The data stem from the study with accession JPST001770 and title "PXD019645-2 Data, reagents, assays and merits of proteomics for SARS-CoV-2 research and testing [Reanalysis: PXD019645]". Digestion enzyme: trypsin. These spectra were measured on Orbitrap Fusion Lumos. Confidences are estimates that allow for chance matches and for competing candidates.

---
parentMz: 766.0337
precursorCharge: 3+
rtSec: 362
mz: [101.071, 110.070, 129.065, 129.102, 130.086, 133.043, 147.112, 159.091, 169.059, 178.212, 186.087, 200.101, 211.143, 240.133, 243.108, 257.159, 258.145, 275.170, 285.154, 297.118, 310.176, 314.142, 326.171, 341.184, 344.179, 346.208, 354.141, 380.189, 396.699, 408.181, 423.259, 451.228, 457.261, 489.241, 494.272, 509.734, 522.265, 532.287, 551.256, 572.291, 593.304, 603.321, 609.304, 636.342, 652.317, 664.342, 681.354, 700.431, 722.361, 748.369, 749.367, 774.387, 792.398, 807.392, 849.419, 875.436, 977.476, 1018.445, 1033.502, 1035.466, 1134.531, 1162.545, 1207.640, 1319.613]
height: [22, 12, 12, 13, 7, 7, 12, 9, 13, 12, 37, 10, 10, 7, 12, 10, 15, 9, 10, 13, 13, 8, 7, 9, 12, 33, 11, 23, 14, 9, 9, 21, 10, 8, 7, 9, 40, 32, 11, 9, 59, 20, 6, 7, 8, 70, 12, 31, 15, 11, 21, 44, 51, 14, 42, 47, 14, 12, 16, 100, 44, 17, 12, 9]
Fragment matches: 147.112 -> y1+ | 275.170 -> y2+ | 346.208 -> y3+ | 532.287 -> y4+ | 603.321 -> y5+ | 774.387 -> y7+ | 875.436 -> y8+ | 1035.466 -> y9+ | 1134.531 -> y10+ | 1319.613 -> y12+ | 380.189 -> b3+ | 451.228 -> b4+ | 522.265 -> b5+ | 593.304 -> b6+ | 664.342 -> b7+ | 792.398 -> b8+ | 396.699 -> b8++ | 849.419 -> b9+ | 977.476 -> b10+ | 489.241 -> b10++ | 1162.545 -> b12+ | 129.102 -> y1-H2O+ | 130.086 -> y1-NH3+ | 257.159 -> y2-H2O+ | 258.145 -> y2-NH3+ | 1018.445 -> y9-NH3+ | 494.272 -> a5+ | 636.342 -> a7+ | 186.087 -> int(QG) | 200.101 -> int(AQ) | 243.108 -> int(GQG) | 285.154 -> int(GQV) | 314.142 -> int(QGQ) | 101.071 -> imm. Q | 110.070 -> imm. H | 133.043 -> imm. C(cam) | 159.091 -> imm. W
Top hit: IEHAAAAQGQGQVC[+57.0215]TGNAWAQK
Match confidence: 99%
PTMs: carbamidomethylation on C14; Elemental formula: C96H150N32O32S; Theoretical neutral mass: 2295.0815 Da; Error: -1.0 ppm; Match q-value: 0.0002; Neutral mass: 2295.079 Da; Residues whose order the peaks leave open: I1-H3, G11-Q12, G16-N17